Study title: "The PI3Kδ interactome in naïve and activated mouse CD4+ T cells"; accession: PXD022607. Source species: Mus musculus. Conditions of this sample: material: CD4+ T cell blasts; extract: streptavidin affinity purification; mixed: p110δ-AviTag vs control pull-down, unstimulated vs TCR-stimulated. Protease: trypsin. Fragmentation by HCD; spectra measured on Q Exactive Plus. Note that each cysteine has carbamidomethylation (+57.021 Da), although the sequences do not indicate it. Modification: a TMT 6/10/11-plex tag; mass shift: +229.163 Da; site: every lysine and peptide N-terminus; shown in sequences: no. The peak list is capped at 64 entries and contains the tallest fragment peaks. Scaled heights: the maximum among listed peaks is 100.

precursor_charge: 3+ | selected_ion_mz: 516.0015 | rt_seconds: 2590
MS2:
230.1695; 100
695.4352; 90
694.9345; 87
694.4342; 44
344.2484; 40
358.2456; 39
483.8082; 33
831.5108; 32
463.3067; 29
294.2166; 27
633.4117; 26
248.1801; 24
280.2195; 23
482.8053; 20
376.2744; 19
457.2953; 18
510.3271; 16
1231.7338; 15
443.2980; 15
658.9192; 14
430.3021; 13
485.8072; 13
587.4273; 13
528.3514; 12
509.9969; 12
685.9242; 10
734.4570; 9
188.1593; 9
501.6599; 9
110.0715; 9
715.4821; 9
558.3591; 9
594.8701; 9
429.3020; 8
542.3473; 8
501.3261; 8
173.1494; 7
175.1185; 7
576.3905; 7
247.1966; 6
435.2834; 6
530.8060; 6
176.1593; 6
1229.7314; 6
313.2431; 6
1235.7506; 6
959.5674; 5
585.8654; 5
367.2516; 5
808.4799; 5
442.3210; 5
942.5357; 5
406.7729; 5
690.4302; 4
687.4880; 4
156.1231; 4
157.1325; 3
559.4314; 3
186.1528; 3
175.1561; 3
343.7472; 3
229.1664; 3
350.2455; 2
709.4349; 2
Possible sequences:
#1 KQPTGLSK (confidence 99%)
Modifications: only the fixed ones
Elemental formula: C61[13C]12H127N14[15N]3O18
Intensity explained: 40%
Backbone bonds with an ion: 7 of 7
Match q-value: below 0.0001
Organism: Mus musculus
Observed mass: 1544.983 Da
Ions assigned: 230.17 tag ion | 294.22 b1(2+) | 358.25 b2(2+) | 376.27 y1 | 406.77 b3(2+) | 457.30 b4(2+) | 463.31 y2 | 485.81 b5(2+) | 510.00 p-H2O(3+) | 510.33 p-NH3(3+) | 542.35 b6(2+) | 559.43 a1 | 576.39 y3 | 585.87 b7(2+) | 587.43 b1 | 633.41 y4 | 687.49 a2 | 715.48 b2 | 734.46 y5 | 831.51 y6 | 942.54 y7-NH3 | 959.57 y7